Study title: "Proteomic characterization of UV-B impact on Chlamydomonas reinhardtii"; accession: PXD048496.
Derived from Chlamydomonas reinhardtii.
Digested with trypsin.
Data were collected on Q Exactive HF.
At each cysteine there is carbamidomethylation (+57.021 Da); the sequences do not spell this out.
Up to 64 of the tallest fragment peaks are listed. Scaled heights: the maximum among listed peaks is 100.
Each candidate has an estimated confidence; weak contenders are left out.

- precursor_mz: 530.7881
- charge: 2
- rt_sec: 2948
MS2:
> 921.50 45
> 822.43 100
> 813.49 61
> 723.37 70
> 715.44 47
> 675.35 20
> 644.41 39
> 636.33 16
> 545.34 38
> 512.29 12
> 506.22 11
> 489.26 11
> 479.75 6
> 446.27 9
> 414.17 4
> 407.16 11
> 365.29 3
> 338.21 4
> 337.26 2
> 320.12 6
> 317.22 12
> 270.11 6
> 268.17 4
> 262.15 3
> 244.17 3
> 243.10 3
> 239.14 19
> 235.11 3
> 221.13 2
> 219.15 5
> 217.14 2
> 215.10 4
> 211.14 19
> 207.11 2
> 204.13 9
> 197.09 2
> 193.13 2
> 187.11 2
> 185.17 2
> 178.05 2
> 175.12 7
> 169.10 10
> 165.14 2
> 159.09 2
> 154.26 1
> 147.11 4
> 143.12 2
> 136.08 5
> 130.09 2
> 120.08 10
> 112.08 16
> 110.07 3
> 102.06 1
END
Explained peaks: a1 at 112.08 | F immonium at 120.08 | y1-17 at 130.09 | y1 at 147.11 | y2-17 at 187.11 | y2 at 204.13 | SF-28 internal at 207.11 | a2 at 211.14 | b2-18 at 221.13 | SF internal at 235.11 | b2 at 239.14 | y3 at 317.22 | FGD internal at 320.12 | b3 at 338.21 | SFGD internal at 407.16 | y5 at 489.26 | y6 at 636.33 | y7 at 723.37 | y8 at 822.43 | y9 at 921.50
Best match: (ac)-PVVSFGDIGK
Conf.: very strong
Lower-ranked matches: none in contention
Monoisotopic mass: 1059.5601 Da
Explained intensity: 53%
Bond coverage: 8 of 9
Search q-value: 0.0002
Protein match: Uncharacterized protein (CHLRE_05g241950v5, A8I528)
Position in protein: 2-11
Probably co-isolated: VFPAVVALSR, charge 2, m/z 529.82; its peaks: y1 at 175.12 | y2 at 262.15 | y4 at 446.27 | y5 at 545.34 | y6 at 644.41 | y7 at 715.44